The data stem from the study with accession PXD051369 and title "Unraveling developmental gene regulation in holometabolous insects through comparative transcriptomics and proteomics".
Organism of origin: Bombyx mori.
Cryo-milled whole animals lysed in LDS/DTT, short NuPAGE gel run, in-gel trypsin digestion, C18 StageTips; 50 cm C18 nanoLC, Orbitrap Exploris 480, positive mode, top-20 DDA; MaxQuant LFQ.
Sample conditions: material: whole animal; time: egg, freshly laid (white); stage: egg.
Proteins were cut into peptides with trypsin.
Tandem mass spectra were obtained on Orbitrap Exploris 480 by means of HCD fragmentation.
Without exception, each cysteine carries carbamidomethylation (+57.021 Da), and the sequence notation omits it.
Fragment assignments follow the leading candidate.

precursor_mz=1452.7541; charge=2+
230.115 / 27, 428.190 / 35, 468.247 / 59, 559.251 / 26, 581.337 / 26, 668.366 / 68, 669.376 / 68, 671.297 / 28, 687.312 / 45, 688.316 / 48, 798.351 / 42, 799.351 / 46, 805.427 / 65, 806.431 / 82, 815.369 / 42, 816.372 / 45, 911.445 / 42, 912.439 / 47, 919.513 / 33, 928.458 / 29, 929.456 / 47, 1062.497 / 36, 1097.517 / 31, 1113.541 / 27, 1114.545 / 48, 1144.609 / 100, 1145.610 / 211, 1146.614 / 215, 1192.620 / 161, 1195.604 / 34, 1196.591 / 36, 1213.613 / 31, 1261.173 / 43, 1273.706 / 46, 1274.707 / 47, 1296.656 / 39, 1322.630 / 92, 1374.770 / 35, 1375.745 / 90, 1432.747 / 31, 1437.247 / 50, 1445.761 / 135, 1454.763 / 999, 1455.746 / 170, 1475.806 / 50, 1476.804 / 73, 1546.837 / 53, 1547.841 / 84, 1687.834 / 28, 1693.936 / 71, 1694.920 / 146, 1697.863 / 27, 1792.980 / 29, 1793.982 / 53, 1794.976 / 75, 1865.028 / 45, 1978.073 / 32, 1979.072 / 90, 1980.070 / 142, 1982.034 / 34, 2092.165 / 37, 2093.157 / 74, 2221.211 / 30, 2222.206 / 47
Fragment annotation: 468.247 (y4) | 581.337 (y5) | 668.366 (y6) | 805.427 (y7) | 1144.609 (y10) | 559.251 (b6) | 687.312 (b7) | 815.369 (b8) | 928.458 (b9) | 1113.541 (b11) | 798.351 (b8-17)
Candidate sequences: {"SATQGNQQINAVFATTKPEIHSLSFSK": "90%"}
Elemental formula: C127H202N36O42
Monoisotopic mass: 2903.4777 Da
Mass error: +5.5 ppm
Cleavages seen: 10 of 26